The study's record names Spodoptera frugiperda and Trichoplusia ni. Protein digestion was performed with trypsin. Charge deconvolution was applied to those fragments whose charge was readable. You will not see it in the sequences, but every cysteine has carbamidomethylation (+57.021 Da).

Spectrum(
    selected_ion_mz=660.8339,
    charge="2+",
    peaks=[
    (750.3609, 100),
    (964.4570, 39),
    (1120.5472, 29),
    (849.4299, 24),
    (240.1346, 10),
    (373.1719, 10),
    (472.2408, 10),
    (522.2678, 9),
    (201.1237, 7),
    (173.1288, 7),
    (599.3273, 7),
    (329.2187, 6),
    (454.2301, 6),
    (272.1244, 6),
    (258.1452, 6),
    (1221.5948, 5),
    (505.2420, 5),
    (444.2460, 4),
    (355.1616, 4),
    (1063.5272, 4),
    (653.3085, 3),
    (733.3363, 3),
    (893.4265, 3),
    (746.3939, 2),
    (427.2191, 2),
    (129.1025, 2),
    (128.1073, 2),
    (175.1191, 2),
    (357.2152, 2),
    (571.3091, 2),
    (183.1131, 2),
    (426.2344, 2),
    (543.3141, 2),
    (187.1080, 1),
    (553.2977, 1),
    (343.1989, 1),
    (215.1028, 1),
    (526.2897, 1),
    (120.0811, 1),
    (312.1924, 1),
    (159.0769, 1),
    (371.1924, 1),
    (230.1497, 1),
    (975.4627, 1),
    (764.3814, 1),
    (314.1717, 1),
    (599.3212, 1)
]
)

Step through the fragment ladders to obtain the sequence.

The precursor m/z of 660.8339 at charge 2+ translates to a neutral mass of 1319.653 Da.

In the y series, reading runs from the C-terminus and begins at water plus a proton (19.018):
y1 175.1191: +156.1013 = R
y? 522.2678: +347.1487 = a gap of unknown composition
y? 653.3085: +131.0407 = M
y? 750.3609: +97.0524 = P
y? 849.4299: +99.0690 = V
y? 964.4570: +115.0271 = D
y? 1063.5272: +99.0702 = V
y? 1120.5472: +57.0200 = G
y? 1221.5948: +101.0476 = T
MH+ exceeds the last y ion by 99.07, corresponding to V

From the N-terminus, the b series, with one proton (1.007) as its origin:
b2 201.1237: +200.1164 = a mass that would fit L/I + S, or T + V
b3 258.1452: +57.0215 = G
b4 357.2152: +99.0700 = V
b5 472.2408: +115.0256 = D
b6 571.3091: +99.0683 = V

Sequence with mass gaps: VTGVDVPM<347.1487>R.

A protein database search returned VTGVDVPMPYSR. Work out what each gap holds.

The gap of 347.1487 is PYS, calculated 347.148.
Calculated mass 1319.654 Da; observed 1319.653 Da.

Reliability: almost certain
Fragment matches: 159.08 -> internal-TG, 173.13 -> a2, 175.12 -> y1, 183.11 -> b2-H2O, 187.11 -> internal-VD-CO, 201.12 -> b2, 215.10 -> internal-VD, 230.15 -> a3, 240.13 -> b3-H2O, 258.15 -> b3, 272.12 -> internal-GVD, 314.17 -> internal-VDV, 329.22 -> a4, 357.22 -> b4, 371.19 -> internal-GVDV, 373.17 -> internal-TGVD, 444.25 -> a5, 454.23 -> b5-H2O, 472.24 -> b5, 505.24 -> y4-NH3, 522.27 -> y4, 543.31 -> a6, 553.30 -> b6-H2O, 571.31 -> b6, 653.31 -> y5, 733.34 -> y6-NH3, 750.36 -> y6, 849.43 -> y7, 964.46 -> y8, 1063.53 -> y9, 1120.55 -> y10, 1221.59 -> y11